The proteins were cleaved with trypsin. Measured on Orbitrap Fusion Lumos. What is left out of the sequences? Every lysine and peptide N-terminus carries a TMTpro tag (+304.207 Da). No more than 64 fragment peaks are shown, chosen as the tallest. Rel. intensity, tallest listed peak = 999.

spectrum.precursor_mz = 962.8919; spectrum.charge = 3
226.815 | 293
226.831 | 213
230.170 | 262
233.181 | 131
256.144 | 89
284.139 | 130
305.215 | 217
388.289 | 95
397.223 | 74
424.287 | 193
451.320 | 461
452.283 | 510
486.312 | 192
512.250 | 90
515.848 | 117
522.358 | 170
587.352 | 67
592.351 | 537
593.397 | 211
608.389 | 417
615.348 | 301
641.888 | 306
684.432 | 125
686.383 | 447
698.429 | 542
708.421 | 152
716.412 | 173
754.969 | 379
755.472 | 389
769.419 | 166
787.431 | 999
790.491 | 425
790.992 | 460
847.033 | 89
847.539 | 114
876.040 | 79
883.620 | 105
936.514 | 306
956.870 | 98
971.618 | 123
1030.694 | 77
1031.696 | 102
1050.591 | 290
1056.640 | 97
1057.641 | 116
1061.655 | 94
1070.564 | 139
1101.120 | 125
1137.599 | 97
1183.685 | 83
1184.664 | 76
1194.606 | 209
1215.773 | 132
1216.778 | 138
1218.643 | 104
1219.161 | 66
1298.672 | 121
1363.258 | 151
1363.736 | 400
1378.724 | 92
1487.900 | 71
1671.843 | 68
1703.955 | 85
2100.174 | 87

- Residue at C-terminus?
  K (lysine).

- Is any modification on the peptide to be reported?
  No, none.

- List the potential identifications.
  SFKPDVIIALGGGSPMDAAK (99%)

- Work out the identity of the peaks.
  y1	451.320
y2	522.358
y3	593.397
y4	708.421
y6	936.514
y9	1137.599
y10	1194.606
y12	1378.724
y15	1703.955
b3	971.618
b3^2	486.312
b5	1183.685
b5^2	592.351
b6^2	641.888
b7^2	698.429
b8^2	754.969
b9^2	790.491
b10^2	847.033
tag ion	305.215
b8^2 M+1	755.472
b9^2 M+1	790.992
b10^2 M+1	847.539

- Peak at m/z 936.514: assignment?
  m/z 936.514 corresponds to y6, i.e. the last 6 residues (PMDAAK), charge 1+.

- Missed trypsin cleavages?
  No, none.